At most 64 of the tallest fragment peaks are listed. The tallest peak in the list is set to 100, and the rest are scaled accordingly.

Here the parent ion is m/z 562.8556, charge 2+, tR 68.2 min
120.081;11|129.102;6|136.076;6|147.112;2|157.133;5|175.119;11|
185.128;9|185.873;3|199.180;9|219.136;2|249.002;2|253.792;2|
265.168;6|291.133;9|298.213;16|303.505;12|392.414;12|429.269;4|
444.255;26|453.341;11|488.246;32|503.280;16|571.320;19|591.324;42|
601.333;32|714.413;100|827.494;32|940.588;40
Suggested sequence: ALLLLLPSER [almost certain]
Elemental formula: C52H93N13O14 | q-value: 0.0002 | Protein match: ATP-dependent RNA helicase (CHLRE_03g156150v5, A0A2K3DW12) | Residues: 416-425 | Residues the ladder does not order: A1-L2, P7-E9
Explained peaks: 157.133: a(2) | 175.119: y(1) | 185.128: b(2) | 298.213: b(3) | 453.341: internal LLLL | 488.246: y(4) | 601.333: y(5) | 714.413: y(6) | 827.494: y(7) | 940.588: y(8)

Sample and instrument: Biological source: Chlamydomonas reinhardtii. Sample conditions: material: cells, membrane-enriched pellet; treatment: UV-B; time: 16 h; medium: High Salt Medium. Cleavage enzyme: trypsin. Analysis was carried out on Q Exactive HF.